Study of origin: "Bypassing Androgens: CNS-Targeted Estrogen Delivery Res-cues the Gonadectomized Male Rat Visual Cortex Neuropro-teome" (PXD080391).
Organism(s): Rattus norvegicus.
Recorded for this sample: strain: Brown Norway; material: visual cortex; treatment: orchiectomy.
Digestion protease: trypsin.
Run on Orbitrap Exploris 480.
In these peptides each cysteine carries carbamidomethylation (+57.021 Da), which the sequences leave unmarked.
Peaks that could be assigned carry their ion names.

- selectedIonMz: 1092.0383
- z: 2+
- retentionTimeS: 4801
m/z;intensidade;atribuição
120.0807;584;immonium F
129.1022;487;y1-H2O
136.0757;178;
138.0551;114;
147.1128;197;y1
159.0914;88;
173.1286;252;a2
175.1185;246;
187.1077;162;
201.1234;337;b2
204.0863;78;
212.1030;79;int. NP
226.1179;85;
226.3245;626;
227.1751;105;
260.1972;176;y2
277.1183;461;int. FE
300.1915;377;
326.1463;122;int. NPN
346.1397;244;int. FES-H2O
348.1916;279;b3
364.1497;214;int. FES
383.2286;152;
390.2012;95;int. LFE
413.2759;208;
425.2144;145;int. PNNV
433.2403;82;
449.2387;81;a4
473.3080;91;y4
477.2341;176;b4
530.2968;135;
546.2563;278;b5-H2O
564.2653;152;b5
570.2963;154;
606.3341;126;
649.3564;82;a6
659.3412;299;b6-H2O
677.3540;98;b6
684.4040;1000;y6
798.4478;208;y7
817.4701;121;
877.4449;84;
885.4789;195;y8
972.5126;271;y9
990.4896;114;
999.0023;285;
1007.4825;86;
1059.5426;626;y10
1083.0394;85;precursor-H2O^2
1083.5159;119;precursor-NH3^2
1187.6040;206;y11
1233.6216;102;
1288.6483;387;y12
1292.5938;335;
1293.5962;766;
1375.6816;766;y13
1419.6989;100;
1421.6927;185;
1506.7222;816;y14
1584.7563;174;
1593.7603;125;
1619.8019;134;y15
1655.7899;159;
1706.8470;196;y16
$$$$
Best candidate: SLFESIMSTQSSSNPNNVLK
Chance of being right: 99%
Molecular formula: C92H151N25O34S
From protein: Phosphoribosylformylglycinamidine synthase (Pfas, D4AB17)
Residues: 249-268
Taxon: Rattus norvegicus
Stretches of unproven order: S1-L2, P15-N16, N17-V18